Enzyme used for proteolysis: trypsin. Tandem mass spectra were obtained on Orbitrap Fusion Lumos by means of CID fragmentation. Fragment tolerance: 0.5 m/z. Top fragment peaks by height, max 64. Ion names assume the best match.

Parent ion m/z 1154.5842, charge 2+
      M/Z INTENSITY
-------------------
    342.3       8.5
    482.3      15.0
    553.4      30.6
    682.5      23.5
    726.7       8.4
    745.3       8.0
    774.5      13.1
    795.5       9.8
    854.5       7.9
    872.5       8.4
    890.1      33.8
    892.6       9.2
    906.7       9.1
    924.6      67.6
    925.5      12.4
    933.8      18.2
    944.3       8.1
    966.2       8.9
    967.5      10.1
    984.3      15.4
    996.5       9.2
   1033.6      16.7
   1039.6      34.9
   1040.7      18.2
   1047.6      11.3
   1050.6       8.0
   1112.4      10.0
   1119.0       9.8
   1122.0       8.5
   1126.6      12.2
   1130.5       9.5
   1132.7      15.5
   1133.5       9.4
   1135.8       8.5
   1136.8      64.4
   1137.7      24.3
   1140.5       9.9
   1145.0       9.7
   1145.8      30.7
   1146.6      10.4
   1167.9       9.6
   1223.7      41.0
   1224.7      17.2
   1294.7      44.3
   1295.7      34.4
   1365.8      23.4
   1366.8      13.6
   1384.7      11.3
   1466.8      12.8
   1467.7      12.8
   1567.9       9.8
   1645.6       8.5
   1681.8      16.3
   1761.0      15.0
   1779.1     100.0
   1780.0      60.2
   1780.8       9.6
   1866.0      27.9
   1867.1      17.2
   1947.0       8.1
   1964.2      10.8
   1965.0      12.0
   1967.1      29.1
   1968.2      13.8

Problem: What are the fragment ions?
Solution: 342.3 b3; 482.3 y4; 553.4 y5; 682.5 y6; 795.5 y7; 890.1 y18 2+; 924.6 y8; 933.8 y19 2+; 984.3 y20 2+; 996.5 b11-H2O; 1033.6 y21 2+; 1039.6 y9; 1040.7 y9 iso1; 1145.8 precursor-H2O 2+; 1223.7 y11; 1224.7 y11 iso1; 1294.7 y12; 1295.7 y12 iso1; 1365.8 y13; 1366.8 y13 iso1; 1384.7 b15; 1466.8 y14; 1467.7 y14 iso1; 1567.9 y15; 1681.8 y17; 1761.0 y18-H2O; 1779.1 y18; 1780.0 y18 iso1; 1866.0 y19; 1867.1 y19 iso1; 1947.0 b20-NH3; 1967.1 y20; 1968.2 y20 iso1

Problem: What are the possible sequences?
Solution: NQVTSPGGTTAAALDELEAHGLR
Match confidence: 99%
Next best: n/a